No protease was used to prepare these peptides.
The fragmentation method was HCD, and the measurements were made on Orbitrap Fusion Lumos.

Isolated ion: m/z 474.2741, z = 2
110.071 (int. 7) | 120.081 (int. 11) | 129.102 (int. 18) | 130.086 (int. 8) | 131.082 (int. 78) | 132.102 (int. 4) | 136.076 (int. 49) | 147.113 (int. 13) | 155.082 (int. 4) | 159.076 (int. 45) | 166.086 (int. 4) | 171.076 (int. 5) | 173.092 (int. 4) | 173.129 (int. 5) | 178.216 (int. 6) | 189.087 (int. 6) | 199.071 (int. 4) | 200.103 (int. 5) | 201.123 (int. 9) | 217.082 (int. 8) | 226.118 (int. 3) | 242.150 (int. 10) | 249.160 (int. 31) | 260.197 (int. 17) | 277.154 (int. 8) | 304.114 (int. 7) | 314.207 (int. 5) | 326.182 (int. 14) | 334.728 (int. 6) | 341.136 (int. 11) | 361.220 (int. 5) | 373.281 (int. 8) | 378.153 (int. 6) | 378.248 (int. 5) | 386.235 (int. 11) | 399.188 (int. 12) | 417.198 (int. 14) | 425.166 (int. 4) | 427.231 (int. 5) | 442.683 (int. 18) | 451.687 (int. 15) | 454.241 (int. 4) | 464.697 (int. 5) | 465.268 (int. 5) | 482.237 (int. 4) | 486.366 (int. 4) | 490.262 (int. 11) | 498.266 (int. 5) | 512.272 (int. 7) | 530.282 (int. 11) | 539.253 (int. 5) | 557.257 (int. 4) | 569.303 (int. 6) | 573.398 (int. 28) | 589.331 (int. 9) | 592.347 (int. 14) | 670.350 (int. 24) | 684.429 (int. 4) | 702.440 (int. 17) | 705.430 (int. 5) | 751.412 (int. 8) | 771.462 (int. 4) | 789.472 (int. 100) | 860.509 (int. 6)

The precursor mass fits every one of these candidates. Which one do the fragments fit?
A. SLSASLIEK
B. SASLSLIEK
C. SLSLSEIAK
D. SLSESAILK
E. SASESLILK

Selected: E, SASESLILK. Matched b and y ions stand at 3 for A, 5 for B, 3 for C, 6 for D and 9 for E.

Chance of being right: 99%
Annotation: 129.102: y1-H2O; 130.086: y1-NH3; 131.082: a2; 147.113: y1; 159.076: b2; 173.129: internal SL-CO; 189.087: internal SE-CO; 199.071: internal SE-H2O; 201.123: internal SL; 217.082: internal SE; 260.197: y2; 304.114: internal SES; 314.207: internal SLI; 373.281: y3; 386.235: y7-H2O 2+; 417.198: internal SESL; 465.268: precursor-H2O 2+; 486.366: y4; 557.257: b6-H2O; 573.398: y5; 684.429: y6-H2O; 702.440: y6; 771.462: y7-H2O; 789.472: y7; 860.509: y8
Probably co-isolated: YLTAATHGL, 2+, precursor 473.75. Ions: 132.102: y1; 277.154: b2; 326.182: y3; 427.231: y4; 498.266: y5; 569.303: y6; 670.350: y7